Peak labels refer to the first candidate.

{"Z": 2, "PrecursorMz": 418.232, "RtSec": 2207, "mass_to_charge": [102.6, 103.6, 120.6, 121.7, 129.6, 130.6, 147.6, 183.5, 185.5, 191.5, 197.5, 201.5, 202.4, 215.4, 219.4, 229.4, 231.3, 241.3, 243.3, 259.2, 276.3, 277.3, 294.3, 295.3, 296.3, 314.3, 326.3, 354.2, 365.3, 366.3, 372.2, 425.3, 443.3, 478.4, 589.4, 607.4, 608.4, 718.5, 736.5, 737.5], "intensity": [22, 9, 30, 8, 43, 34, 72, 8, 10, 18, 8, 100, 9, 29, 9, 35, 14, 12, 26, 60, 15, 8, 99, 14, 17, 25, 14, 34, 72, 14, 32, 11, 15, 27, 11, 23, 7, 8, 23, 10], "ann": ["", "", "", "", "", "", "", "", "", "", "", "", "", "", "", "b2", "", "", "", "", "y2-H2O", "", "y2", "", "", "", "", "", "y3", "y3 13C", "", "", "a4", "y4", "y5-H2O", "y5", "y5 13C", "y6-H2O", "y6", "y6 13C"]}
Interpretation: VEEIAFK (confidence 99%)
Elemental formula: C39H62N8O12 | Monoisotopic mass: 834.4487 Da | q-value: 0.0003 | Measured neutral mass: 834.449 Da

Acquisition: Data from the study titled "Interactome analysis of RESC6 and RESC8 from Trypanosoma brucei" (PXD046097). Organism: Trypanosoma brucei. Peptides were produced with trypsin as the protease. Measured on Orbitrap Fusion Lumos (HCD). Low-resolution MS/MS; allow 0.5 m/z on fragment masses.